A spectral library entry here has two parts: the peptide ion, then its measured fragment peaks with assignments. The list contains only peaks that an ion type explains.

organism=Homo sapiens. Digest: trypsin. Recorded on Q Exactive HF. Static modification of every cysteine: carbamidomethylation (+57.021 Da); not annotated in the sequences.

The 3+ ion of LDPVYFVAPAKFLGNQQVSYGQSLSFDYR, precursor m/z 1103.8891
(338.1806, 1000) "y2"|(1322.5955, 977) "y11"|
(1072.5034, 814) "y9"|(169.1328, 590) "int PV-CO"|
(197.1279, 487) "int PV"|(1421.6707, 401) "y12"|
(887.4244, 381) "y7"|(360.1902, 366) "int PVY"|
(1235.5623, 362) "y10"|(1203.0953, 361) "y21 2+"|
(687.3036, 298) "y5"|(735.3647, 261) "b6"|
(1238.6116, 259) "y22 2+"|(136.0750, 256) "immonium Y"|
(507.2553, 253) "int PVYF"|(175.1186, 253) "y1"|
(588.2999, 239) "b5"|(326.1692, 237) "b3"|
(1361.6750, 217) "y24 2+"|(606.3263, 199) "int PVYFV"|
(834.4312, 199) "b7"|(297.1906, 197) "int PAK"|
(1549.7174, 191) "y13"|(1848.8340, 185) "y16"|
(1443.2122, 185) "y25 2+"|(905.4751, 180) "b8"|
(120.0801, 179) "immonium F"|(425.2379, 176) "b4"|
(312.1547, 173) "int DPV"|(677.3651, 164) "int PVYFVA"|
(984.5297, 156) "b9-H2O"|(800.3878, 153) "y6"|
(311.1366, 149) "int YF"|(229.1176, 146) "b2"|
(1055.5448, 142) "b10-H2O"|(1194.5791, 141) "y21-NH3 2+"|
(201.1235, 127) "a2"|(410.2058, 125) "int VYF"|
(397.2444, 124) "a4"|(1015.4750, 118) "y8"|
(1119.0569, 108) "y19 2+"|(1961.9142, 94) "y17"
ID confidence: 0.99

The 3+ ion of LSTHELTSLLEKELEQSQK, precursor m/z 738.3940
(129.1023, 1000) "y1-H2O"|(147.1131, 417) "y1"|
(110.0712, 387) "immonium H"|(861.4351, 372) "y7"|
(732.3937, 333) "y6"|(173.1288, 311) "a2"|
(201.1236, 271) "b2"|(989.5248, 227) "y8"|
(964.5071, 224) "b9-H2O"|(1118.5634, 219) "y9"|
(187.1438, 218) "int LT-CO"|(869.4374, 204) "b8"|
(130.0865, 202) "y1-NH3"|(638.0081, 199) "y16 3+"|
(215.1401, 190) "int LT"|(619.3063, 186) "y5"|
(851.4233, 181) "b8-H2O"|(982.5133, 176) "b9"|
(495.2664, 170) "y8 2+"|(258.1460, 167) "y2-NH3"|
(887.9764, 155) "y15 2+"|(490.2647, 148) "y4"|
(823.4501, 146) "y14 2+"|(568.2739, 141) "b5"|
(243.1357, 135) "int EL"|(197.1298, 130) "int LT-H2O"|
(681.3544, 126) "b6"|(782.4045, 124) "b7"|
(1095.5970, 123) "b10"|(362.2065, 115) "y3"|
(843.4246, 113) "y7-H2O"|(700.7041, 112) "y18 3+"|
(956.5095, 108) "y16 2+"|(879.4713, 106) "y15-NH3 2+"|
(1224.6606, 104) "b11"|(1231.6545, 102) "y10"|
(257.1625, 96) "y2-H2O"|(1101.5431, 90) "y9-NH3"|
(1050.5243, 89) "y18 2+"
ID confidence: 0.99

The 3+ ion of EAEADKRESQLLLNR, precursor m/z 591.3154
(628.8765, 1000) "y10 2+"|(585.3126, 778) "p-H2O 3+"|
(786.4299, 660) "y13 2+"|(173.0925, 581) "a2"|
(721.9088, 493) "y12 2+"|(686.3909, 384) "y11 2+"|
(515.3315, 376) "y4"|(183.0769, 355) "b2-H2O"|
(175.1193, 339) "y1"|(201.0872, 287) "b2"|
(402.2471, 281) "y3"|(628.4177, 218) "y5"|
(821.9485, 186) "y14 2+"|(242.1505, 173) "int QL"|
(777.9234, 165) "y13-NH3 2+"|(312.1189, 163) "b3-H2O"|
(548.3033, 162) "y14 3+"|(564.8341, 109) "y9 2+"|
(777.4304, 100) "y13-H2O 2+"|(216.0980, 100) "int SQ"|
(713.4012, 89) "y12-NH3 2+"|(972.5477, 74) "y8"|
(289.1638, 70) "y2"|(677.8770, 70) "y11-NH3 2+"|
(272.1346, 63) "y2-NH3"|(620.3627, 60) "y10-NH3 2+"|
(481.9407, 59) "y12 3+ 13C"|(481.6058, 59) "y12 3+"|
(524.6213, 56) "y13 3+"
ID confidence: 0.99